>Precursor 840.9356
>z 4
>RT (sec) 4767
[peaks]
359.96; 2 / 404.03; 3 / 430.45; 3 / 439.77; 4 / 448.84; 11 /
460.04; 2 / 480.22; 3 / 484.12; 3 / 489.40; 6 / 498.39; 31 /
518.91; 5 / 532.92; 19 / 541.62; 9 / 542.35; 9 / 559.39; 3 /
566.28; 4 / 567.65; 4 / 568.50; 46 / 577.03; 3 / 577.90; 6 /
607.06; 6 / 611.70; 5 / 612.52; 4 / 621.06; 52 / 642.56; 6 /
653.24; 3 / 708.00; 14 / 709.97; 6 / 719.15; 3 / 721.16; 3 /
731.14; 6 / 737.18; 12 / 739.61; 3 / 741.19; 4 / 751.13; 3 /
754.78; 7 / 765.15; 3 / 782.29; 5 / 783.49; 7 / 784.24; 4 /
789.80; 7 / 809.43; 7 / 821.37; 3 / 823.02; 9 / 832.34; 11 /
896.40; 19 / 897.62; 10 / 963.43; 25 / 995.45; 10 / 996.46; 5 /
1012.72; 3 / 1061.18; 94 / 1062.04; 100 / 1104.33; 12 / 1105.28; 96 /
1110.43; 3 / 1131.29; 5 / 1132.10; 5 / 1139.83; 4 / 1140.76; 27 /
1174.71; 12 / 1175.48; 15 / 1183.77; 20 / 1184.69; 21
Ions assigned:
y_19++: 963.43
y_21++ +PV: 1061.18
y_21+++: 708.00
y_24++ +SAS: 1183.77
b_3 +[TMTpro]-SSS: 566.28
b_4 +S: 653.24
b_5 +E: 782.29
b_7 +GG: 896.40
b_7++: 448.84
b_8 +V: 995.45
b_8++: 498.39
b_11++ +SAS: 621.06
b_23++: 1175.48
b_8 M+1: 996.46
Potential peptides: {"[TMTpro]-SSSSEGGVSASPVPSVVSSSTAPSALHTLQSR": 0.90}
Molecular formula: C134[13C]7H235N39[15N]2O53; Precursor error: +0.1 ppm; Intensity explained: 36%; Backbone bonds with an ion: 8 of 31; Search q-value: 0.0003; Protein's organism: Homo sapiens; Precursor neutral mass: 3359.713 Da; Order not fixed by the main ion series: S1-S3, S9-S11, P12-V13, P14-P23, S24-R32

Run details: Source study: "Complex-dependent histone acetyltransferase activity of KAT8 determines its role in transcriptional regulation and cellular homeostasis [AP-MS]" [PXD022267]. This one is from Homo sapiens. Experimental condition: strain: THP-1; material: cells, anti-FLAG immunoprecipitate; treatment: anti-FLAG pull-down; mixed bait: parental, FLAG-KANSL2, FLAG-KANSL3, FLAG-KAT8. Enzyme: trypsin. Data were collected with CID fragmentation on Orbitrap Fusion Lumos. Fragments were measured at unit resolution, so match them within 0.5 m/z.